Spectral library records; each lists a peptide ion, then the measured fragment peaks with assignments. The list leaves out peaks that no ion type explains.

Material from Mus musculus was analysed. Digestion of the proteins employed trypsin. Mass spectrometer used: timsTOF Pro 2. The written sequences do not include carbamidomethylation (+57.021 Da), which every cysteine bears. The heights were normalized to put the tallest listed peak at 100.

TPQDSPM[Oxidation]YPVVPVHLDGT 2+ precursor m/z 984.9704
442.192: 24 (b4)
529.221: 31 (b5)
542.252: 16 (y5)
562.300: 11 (int. PVHLD)
738.376: 100 (y7)
773.304: 7 (b7)
782.877: 24 (b14(2+))
819.429: 6 (y8-H2O)
837.446: 16 (y8)
839.419: 15 (b15(2+))
885.918: 11 (y16(2+))
896.934: 18 (b16(2+))
925.443: 13 (b17(2+))
934.447: 8 (y17(2+))
936.379: 21 (b8)
952.967: 29 (prec-CH4SO(2+))
953.468: 56 (prec-CH4SO(2+) isotope)
975.972: 13 (prec-H2O(2+))
976.465: 35 (prec-NH3(2+))
1033.572: 26 (y10)
1034.572: 27 (y10 isotope)
1132.503: 12 (b10)
1178.625: 7 (y11-H2O)
1196.631: 9 (y11)
1231.566: 34 (b11)
1232.571: 36 (b11 isotope)
1440.720: 15 (y13)
1527.749: 15 (y14)
1642.786: 7 (y15)
Conf.: probable, 95%
Other candidates: TPQDSP[Oxidation]MYPVVPVHLDGT: outside chance, 5%